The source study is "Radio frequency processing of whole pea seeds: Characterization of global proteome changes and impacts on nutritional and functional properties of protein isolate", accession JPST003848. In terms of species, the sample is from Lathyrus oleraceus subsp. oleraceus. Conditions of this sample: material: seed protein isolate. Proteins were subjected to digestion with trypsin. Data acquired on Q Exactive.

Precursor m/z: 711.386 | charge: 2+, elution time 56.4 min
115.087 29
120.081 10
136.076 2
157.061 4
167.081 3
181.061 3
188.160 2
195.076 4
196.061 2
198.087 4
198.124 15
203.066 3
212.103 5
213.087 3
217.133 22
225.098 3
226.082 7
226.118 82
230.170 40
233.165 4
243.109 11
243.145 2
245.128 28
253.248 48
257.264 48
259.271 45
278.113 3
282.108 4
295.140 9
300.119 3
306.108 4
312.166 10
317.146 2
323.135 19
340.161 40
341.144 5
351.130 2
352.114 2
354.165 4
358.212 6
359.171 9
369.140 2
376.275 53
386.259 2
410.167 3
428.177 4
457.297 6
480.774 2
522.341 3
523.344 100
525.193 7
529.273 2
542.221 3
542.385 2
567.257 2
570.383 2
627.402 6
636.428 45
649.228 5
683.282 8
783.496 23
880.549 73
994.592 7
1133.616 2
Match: SDPQNPFIFK[+229.1629]
Posterior probability: 99%
PTMs: a TMT 6/10/11-plex tag on K10 | Calculated monoisotopic mass: 1420.7554 Da | Explained intensity: 48% | Cleavages seen: 8 of 9 | Residues whose order the peaks leave open: S1-D2
Fragment ions:
ion	m/z
imm. F	120.081
b2	203.066
whole tag	230.170
b3-H2O	282.108
b3	300.119
PQN internal	340.161
DPQ internal	341.144
PFI internal	358.212
NPF internal	359.171
y1	376.275
b4-H2O	410.167
b4	428.177
y2	523.344
b5-NH3	525.193
b5	542.221
y3	636.428
y4	783.496
y5	880.549
y6	994.592